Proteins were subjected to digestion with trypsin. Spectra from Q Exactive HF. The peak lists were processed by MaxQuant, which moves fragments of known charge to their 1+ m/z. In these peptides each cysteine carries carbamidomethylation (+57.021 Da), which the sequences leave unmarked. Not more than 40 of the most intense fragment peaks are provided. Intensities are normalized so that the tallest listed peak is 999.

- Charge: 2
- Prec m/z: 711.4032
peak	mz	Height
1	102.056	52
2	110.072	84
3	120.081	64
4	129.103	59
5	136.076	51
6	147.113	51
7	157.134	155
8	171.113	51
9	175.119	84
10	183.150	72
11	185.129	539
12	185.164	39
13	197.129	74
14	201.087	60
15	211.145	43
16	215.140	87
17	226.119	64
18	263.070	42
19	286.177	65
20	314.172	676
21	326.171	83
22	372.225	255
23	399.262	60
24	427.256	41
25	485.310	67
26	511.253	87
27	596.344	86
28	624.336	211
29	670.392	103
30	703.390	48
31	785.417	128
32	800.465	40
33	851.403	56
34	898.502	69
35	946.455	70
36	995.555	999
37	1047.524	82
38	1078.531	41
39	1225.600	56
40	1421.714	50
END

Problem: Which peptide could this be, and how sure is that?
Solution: LAEIPLDGQLPQK, 99%

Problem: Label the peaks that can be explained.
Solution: Imm-E at 102.06; y1-H2O at 129.10; y1 at 147.11; a2 at 157.13; internal-IP-CO at 183.15; b2 at 185.13; internal-AE at 201.09; internal-IP at 211.15; internal-PQ at 226.12; a3 at 286.18; b3 at 314.17; internal-PLD at 326.17; y3 at 372.23; a4 at 399.26; b4 at 427.26; y4 at 485.31; internal-PLDGQ at 511.25; y5-NH3 at 596.34; internal-PLDGQL at 624.34; y6 at 670.39; y7 at 785.42; y8 at 898.50; y9 at 995.56

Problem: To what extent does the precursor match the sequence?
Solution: Compared with the calculated m/z (711.4036), the error amounts to -0.5 ppm.

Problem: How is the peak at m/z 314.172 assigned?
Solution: m/z 314.172 is b3: the first 3 residues (LAE), charge 1+.

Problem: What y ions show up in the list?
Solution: y1, y3, y4, y6, y7, y8 and y9.

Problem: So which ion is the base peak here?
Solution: That's y9 at m/z 995.555, in other words the last 9 residues (PLDGQLPQK), charge 1+.